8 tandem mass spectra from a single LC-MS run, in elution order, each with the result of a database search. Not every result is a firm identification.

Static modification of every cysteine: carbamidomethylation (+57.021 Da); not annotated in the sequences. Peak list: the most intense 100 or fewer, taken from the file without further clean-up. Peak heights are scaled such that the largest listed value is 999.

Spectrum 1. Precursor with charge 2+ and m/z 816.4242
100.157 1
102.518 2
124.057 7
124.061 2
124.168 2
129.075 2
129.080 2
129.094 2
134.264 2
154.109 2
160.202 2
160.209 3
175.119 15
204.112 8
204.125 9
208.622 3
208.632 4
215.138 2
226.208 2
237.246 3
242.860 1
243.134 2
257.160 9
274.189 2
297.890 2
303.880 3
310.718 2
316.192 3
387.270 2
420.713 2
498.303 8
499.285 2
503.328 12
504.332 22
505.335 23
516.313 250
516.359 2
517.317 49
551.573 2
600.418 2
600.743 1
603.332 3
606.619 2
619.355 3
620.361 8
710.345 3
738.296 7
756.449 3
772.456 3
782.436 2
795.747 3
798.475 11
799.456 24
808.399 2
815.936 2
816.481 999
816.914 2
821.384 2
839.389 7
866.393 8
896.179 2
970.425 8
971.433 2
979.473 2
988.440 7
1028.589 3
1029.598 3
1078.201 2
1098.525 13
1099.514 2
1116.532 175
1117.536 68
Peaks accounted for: none made
Leading candidate: no peptide assigned

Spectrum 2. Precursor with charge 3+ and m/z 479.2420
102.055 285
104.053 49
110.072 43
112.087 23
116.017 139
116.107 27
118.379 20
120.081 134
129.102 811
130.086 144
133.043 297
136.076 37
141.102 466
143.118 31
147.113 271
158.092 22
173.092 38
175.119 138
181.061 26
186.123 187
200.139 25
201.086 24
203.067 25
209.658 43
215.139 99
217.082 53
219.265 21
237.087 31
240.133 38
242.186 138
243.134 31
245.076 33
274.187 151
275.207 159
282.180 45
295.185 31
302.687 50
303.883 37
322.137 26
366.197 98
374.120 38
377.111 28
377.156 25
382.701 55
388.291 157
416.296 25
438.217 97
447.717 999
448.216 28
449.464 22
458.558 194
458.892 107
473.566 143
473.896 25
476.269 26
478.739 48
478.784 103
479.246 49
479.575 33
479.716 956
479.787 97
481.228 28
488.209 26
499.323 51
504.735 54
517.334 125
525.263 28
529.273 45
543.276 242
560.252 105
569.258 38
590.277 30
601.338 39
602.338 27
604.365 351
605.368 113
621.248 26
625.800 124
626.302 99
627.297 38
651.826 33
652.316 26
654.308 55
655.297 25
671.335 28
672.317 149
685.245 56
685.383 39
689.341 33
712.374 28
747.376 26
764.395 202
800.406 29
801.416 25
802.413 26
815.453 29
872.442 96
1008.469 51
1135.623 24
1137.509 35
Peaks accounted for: {"129.102": "y1-H2O", "141.102": "b3-H2O(2+)", "102.055": "Imm-E", "147.113": "y1", "130.086": "y1-NH3", "473.566": "p-NH3(3+)", "560.252": "y10-H2O(2+)", "654.308": "y12(2+)", "504.735": "y9(2+)", "1008.469": "y9", "104.053": "Imm-M", "282.180": "b3-NH3", "569.258": "y10(2+)", "1137.509": "y10", "590.277": "y5", "473.896": "p-NH3(3+) isotope", "200.139": "b2"}
Leading candidate: KAVESLM(+15.99)AANEEK
P(correct): 45%

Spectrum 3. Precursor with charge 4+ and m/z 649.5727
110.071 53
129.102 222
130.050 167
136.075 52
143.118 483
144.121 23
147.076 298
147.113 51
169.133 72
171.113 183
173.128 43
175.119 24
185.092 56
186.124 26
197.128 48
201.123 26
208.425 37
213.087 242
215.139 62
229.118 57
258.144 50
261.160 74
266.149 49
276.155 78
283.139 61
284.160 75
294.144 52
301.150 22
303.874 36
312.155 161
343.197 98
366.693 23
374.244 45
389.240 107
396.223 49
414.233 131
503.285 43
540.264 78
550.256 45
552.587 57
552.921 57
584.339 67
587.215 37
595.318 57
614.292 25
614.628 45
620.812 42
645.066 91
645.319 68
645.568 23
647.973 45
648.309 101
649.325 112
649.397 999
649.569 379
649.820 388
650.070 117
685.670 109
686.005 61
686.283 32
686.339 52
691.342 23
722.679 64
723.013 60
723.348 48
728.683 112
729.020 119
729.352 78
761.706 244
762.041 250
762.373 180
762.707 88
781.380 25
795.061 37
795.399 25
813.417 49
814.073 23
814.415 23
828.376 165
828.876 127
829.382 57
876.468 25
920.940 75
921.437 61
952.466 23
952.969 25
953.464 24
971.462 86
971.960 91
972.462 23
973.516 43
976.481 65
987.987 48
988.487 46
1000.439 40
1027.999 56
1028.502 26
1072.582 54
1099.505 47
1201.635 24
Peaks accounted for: none made
Leading candidate: not identified

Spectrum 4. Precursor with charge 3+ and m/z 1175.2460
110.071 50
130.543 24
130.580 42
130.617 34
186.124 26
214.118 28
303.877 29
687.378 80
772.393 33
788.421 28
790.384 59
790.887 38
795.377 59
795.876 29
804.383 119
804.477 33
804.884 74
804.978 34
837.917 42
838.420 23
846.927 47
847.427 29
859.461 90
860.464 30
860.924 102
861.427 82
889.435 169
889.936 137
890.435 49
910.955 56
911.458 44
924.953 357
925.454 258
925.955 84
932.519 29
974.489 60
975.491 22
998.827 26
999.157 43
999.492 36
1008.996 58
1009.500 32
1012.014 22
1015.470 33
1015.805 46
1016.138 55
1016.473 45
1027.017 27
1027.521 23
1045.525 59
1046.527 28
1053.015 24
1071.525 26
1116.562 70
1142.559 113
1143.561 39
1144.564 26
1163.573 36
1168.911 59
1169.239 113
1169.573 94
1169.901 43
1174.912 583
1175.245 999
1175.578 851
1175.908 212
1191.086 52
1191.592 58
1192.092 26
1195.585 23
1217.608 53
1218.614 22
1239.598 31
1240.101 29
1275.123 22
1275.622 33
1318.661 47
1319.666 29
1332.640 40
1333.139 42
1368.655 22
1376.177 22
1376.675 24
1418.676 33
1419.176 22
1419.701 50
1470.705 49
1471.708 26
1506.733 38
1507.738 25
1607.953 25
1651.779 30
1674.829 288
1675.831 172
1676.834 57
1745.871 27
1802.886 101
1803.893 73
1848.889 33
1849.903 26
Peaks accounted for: none made
Leading candidate: unidentified

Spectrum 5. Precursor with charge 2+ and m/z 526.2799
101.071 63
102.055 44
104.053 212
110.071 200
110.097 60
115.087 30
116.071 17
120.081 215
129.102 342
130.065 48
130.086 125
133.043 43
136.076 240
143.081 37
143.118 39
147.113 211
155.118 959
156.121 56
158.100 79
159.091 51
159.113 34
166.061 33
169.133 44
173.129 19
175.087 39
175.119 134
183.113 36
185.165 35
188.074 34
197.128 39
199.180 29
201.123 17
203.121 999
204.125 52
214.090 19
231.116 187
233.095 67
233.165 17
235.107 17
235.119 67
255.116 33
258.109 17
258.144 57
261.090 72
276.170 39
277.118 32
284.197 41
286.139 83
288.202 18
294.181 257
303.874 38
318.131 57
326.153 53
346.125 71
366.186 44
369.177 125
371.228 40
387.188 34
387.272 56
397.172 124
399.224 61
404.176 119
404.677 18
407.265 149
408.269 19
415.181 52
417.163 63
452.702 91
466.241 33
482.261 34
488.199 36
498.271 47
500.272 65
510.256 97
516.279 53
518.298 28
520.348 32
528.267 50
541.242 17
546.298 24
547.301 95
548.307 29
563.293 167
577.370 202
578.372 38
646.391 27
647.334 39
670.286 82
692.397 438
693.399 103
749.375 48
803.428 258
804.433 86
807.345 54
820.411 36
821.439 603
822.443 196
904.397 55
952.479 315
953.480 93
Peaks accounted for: none made
Leading candidate: unassigned

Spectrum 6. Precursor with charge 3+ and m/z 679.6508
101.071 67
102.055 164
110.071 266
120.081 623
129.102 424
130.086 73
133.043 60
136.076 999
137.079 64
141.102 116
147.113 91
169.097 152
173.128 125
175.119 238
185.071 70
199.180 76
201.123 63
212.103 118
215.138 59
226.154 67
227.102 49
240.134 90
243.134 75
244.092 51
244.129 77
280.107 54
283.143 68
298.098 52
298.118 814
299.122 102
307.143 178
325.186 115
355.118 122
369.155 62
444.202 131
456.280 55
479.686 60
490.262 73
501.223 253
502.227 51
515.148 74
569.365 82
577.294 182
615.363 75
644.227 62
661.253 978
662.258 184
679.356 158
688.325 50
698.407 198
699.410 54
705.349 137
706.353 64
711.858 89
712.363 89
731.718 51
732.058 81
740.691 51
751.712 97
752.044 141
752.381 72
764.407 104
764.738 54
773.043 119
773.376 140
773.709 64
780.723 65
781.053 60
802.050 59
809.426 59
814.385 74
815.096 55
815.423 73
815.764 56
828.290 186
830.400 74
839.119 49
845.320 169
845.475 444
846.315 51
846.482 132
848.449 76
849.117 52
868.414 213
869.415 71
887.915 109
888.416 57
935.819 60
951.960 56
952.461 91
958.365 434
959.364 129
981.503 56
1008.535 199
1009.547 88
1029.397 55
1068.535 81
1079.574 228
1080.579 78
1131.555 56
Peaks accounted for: none made
Leading candidate: unidentified

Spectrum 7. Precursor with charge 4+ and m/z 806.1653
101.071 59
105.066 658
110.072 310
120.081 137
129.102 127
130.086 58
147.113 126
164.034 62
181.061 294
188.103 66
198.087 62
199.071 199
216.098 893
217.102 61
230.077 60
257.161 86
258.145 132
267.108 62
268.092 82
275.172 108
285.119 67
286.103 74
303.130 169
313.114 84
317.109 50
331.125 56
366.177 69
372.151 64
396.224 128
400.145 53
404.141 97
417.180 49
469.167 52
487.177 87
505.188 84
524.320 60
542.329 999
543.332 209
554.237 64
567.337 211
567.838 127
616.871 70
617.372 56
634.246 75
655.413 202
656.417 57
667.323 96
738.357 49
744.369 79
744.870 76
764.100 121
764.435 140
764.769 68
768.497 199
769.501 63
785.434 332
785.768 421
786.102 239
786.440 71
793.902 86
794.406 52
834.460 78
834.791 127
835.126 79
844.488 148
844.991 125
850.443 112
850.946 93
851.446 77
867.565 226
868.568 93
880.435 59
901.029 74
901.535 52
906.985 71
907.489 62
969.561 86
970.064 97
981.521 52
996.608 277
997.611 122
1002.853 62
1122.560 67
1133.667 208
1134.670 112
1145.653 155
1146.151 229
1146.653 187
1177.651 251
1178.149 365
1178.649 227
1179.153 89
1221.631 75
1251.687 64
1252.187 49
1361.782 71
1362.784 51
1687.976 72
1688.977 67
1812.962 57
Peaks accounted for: none made
Leading candidate: unidentified

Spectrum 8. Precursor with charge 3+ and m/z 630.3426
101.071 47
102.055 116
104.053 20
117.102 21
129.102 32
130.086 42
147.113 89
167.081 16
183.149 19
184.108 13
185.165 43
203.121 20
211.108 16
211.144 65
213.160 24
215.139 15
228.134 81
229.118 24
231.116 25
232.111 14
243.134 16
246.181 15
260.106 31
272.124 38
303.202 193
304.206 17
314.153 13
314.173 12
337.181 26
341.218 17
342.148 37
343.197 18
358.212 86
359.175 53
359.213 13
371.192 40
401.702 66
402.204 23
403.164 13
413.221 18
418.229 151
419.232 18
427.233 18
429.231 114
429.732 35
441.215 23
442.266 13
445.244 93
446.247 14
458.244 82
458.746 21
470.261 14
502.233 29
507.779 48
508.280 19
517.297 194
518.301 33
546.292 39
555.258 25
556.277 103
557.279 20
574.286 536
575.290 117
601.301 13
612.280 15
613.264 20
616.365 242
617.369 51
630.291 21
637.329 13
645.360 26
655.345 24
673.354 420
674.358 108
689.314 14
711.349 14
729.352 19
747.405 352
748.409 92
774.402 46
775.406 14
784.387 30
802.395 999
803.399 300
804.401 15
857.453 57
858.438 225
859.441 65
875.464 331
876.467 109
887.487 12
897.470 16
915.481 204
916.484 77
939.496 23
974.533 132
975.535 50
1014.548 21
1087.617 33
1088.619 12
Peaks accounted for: none made
Leading candidate: unidentified

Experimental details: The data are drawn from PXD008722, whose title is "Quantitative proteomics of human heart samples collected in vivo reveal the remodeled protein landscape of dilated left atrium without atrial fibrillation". The sample was sourced from Homo sapiens. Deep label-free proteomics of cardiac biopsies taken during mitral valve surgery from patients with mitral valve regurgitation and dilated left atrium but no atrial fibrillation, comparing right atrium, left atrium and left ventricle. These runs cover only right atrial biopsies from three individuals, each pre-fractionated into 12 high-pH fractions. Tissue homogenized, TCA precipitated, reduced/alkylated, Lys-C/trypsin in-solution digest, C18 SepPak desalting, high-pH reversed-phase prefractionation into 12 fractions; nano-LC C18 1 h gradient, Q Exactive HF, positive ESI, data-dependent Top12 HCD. The sample: material: right atrium biopsy; clinical group: mitral valve regurgitation; fraction: 5. Proteins were proteolysed with trypsin. Fragmented by HCD.